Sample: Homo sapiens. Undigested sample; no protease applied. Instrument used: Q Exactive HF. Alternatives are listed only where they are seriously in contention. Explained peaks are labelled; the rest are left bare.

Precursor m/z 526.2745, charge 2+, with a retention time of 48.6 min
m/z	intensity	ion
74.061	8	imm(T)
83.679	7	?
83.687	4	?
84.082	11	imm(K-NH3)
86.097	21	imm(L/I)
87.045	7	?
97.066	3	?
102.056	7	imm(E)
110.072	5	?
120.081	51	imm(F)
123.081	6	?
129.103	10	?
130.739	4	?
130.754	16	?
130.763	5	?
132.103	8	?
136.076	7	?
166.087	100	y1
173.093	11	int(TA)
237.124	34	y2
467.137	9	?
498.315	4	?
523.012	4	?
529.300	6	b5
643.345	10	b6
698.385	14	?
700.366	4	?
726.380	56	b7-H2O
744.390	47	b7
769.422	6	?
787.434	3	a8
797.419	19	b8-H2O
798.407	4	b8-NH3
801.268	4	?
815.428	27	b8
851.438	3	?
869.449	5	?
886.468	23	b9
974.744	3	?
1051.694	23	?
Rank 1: KELSANTAAF (prob. 99%)
PTMs: none
Monoisotopic mass: 1050.5346 Da
Explained intensity: 73%
Bond coverage: 5 of 9
Source protein: Sorting nexin-2 (SNX2, O60749)
Organism: Homo sapiens
Observed mass: 1050.534 Da